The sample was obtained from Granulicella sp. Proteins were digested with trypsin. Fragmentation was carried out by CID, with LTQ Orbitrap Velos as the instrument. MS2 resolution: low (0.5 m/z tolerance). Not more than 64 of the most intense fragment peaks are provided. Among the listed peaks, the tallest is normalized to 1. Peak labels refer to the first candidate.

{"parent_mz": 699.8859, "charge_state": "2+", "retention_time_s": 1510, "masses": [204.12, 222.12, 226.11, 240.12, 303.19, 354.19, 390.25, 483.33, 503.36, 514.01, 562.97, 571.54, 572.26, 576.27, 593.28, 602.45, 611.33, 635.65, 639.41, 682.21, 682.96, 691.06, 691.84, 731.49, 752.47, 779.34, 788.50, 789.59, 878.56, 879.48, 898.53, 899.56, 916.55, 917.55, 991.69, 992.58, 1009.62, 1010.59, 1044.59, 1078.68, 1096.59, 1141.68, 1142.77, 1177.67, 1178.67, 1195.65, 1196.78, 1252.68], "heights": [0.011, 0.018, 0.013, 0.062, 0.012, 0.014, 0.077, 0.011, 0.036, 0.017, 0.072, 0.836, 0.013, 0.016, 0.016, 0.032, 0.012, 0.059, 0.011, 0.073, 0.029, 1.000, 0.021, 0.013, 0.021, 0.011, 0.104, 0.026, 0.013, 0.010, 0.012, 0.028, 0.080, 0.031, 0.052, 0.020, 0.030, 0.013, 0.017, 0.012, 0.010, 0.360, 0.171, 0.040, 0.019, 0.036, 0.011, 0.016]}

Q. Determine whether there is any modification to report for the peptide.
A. No, none.

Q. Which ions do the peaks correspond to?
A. 303.19: y3, 390.25: y4, 503.36: y5, 602.45: y6, 788.50: y8, 916.55: y9, 1141.68: y11, 571.54: y11^2, 635.65: y12^2, 1009.62: b9, 1096.59: b10, 1195.65: b11, 899.56: y9-NH3, 240.12: b2-H2O, 991.69: b9-H2O, 1177.67: b11-H2O, 691.06: precursor-H2O^2, 789.59: y8 13C, 917.55: y9 13C, 1010.59: b9 13C, 1142.77: y11 13C, 1196.78: b11 13C

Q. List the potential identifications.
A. EKPQQGEVISVGK
Reliability: high
Alternatives: none found

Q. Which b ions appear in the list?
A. b9, b10 and b11.

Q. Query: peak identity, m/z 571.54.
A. m/z 571.54 is assigned as y11^2, that is, the last 11 residues (PQQGEVISVGK), charge 2+.

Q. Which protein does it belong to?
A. Co-chaperonin GroES (groES, A0A4Q0T2Y8, Granulicella sibirica), residues 35 to 47.

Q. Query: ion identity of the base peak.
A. It is precursor-H2O^2 at m/z 691.06: the whole peptide after loss of water.